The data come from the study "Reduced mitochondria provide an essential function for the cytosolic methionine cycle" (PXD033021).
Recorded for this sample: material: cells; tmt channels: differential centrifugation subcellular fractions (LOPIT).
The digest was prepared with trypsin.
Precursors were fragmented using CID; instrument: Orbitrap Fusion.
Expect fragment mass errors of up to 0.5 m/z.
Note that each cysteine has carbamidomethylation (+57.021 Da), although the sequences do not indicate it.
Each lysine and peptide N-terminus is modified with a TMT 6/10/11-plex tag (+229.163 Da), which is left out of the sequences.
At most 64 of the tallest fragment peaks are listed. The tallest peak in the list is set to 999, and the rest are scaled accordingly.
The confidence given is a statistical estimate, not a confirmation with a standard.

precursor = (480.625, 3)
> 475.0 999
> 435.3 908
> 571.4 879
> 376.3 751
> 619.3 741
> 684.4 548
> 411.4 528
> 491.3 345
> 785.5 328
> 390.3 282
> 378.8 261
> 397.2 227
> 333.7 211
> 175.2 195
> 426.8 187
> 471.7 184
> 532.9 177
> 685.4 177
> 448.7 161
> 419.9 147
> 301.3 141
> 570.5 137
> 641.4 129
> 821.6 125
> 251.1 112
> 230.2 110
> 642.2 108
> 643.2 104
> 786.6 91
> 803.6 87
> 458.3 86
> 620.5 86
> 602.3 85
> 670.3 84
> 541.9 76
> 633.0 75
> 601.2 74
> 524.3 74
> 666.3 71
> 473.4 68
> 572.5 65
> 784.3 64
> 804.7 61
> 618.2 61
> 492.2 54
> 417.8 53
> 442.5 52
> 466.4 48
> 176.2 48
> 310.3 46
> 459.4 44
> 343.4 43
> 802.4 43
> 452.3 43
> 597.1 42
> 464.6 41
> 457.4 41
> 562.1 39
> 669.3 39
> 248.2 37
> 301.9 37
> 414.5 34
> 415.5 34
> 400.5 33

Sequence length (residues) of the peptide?
Peptide length = 8 residues.

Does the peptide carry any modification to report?
No, none.

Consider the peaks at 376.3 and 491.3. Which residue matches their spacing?
The gap amounts to 115.0; the matching residue is aspartate (D) at residue mass 115.0.

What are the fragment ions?
ion	m/z
y1+	376.3
y2+	491.3
y3+	619.3
y3++	310.3
y4++	378.8
y5++	435.3
b3+	571.4
b4+	684.4
b5+	821.6
b5++	411.4
b7++	532.9
y2-H2O+	473.4
y3-NH3+	602.3
b4-H2O++ or y6+++	333.7
y2+ M+1	492.2
b3+ M+1	572.5
y3+ M+1	620.5
b4+ M+1	685.4

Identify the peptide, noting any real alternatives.
* LVELHQDK, firm

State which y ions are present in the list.
y1, y2, y3, y4 and y5.